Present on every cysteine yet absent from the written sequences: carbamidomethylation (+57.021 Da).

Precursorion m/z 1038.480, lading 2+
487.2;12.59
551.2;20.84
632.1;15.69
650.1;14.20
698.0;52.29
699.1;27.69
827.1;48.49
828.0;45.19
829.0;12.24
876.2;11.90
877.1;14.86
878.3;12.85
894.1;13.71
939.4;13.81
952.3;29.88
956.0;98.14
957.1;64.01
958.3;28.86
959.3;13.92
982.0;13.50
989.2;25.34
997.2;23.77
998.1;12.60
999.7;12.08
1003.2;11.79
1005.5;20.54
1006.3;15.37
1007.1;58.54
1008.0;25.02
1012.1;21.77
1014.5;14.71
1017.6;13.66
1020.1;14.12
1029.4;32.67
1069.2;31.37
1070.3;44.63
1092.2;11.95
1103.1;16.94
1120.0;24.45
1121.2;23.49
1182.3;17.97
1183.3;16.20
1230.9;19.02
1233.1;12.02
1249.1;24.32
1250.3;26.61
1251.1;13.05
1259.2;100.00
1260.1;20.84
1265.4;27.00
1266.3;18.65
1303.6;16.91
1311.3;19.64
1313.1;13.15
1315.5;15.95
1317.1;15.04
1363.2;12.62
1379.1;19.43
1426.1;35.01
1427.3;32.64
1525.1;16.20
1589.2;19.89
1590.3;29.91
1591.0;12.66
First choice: ATGQEYDELLEEFM(+15.99)SAVK
Conf.: 99%
Formula: C90H138N20O34S
Explained intensity: 40%
Backbone bonds with an ion: 8 of 17
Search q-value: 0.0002
Observed mass: 2074.945 Da
Labelled peaks:
y6	698.0
y7	827.1
y8	956.0
y9	1069.2
y10	1182.3
y11	1311.3
y16²⁺	952.3
b6	650.1
b8	894.1
b9	1007.1
b11	1249.1
b8-NH3	877.1
b9-H2O	989.2
a10	1092.2
precursor-H2O²⁺	1029.4
y6 M+1	699.1
y8 M+1	957.1
b9 M+1	1008.0
y10 M+1	1183.3

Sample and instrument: The protease here was trypsin. Fragmented using CID. Fragments were measured at unit resolution, so match them within 0.5 m/z.